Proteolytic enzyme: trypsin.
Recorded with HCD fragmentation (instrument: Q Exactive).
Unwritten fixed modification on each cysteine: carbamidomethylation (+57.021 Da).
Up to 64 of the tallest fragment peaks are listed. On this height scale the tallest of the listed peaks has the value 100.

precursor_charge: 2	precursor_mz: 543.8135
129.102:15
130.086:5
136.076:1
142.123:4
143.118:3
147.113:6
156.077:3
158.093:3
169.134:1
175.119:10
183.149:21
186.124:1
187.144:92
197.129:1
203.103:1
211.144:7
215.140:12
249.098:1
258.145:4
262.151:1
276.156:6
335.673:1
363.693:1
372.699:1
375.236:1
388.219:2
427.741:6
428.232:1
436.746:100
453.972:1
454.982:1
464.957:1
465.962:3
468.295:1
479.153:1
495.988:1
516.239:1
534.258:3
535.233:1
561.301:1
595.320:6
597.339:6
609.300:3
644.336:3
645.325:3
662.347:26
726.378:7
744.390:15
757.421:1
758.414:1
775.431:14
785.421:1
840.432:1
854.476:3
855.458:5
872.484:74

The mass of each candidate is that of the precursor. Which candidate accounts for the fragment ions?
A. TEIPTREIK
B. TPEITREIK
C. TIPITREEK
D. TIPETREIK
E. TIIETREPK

Final answer: C, TIPITREEK. The number of matched b and y ions is 1 for A, 1 for B, 9 for C, 6 for D and 4 for E.

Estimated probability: 99%
Annotation: y(1) 147.113 | y(2) 276.156 | y(4) 561.301 | y(5) 662.347 | y(6) 775.431 | y(6)^2 388.219 | y(7) 872.484 | y(7)^2 436.746 | b(2) 215.140 | y(1)-18 129.102 | y(1)-17 130.086 | y(2)-18 258.145 | y(5)-18 644.336 | y(5)-17 645.325 | y(6)-18 757.421 | y(7)-18 854.476 | y(7)-17 855.458 | y(7)-18^2 427.741 | y(7)-17^2 428.232 | b(2)-18 197.129 | a(2) 187.144 | int. IP-28 183.149 | int. IP 211.144 | int. PITR 468.295 | int. TREE 516.239 | int. PITRE 597.339 | int. PITREE 726.378